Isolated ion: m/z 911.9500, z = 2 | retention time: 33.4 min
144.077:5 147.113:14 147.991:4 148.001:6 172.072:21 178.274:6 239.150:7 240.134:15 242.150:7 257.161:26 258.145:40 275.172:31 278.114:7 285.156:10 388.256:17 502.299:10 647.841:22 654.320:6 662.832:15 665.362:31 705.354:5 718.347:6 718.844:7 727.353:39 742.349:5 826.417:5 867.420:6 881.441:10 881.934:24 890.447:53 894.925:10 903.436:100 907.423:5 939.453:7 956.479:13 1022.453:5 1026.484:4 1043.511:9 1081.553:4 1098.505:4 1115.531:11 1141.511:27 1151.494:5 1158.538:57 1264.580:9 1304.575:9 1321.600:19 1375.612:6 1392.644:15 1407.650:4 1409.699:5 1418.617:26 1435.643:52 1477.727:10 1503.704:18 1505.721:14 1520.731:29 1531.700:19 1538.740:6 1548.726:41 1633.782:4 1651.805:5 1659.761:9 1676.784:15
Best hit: (carb)-QLEDGRTLSDYNIQK [more likely than not]
Measured neutral mass: 1821.885 Da
Annotated peaks: 144.077 is a1; 147.113 is y1; 172.072 is b1; 242.150 is int(IQ); 257.161 is a2; 258.145 is y2-NH3; 275.172 is y2; 278.114 is int(YN); 285.156 is b2; 388.256 is y3; 502.299 is y4; 647.841 is y11++; 665.362 is y5; 705.354 is y12++; 742.349 is b6; 826.417 is y14++; 867.420 is y7; 903.436 is p-NH3++; 939.453 is b8-NH3; 956.479 is b8; 1026.484 is b9-NH3; 1043.511 is b9; 1081.553 is y9; 1141.511 is b10-NH3; 1158.538 is b10; 1304.575 is b11-NH3; 1321.600 is b11; 1407.650 is a12; 1409.699 is y12; 1418.617 is b12-NH3; 1435.643 is b12; 1520.731 is y13-H2O; 1531.700 is b13-NH3; 1538.740 is y13; 1548.726 is b13; 1659.761 is b14-NH3; 1676.784 is b14

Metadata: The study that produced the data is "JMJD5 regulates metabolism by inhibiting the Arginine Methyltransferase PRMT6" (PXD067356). Organisms in this study: Homo sapiens and Mus musculus. Sample conditions: genotype: JMJD5 wild type. Proteins were subjected to digestion with trypsin. Measured on Orbitrap Fusion Lumos (HCD).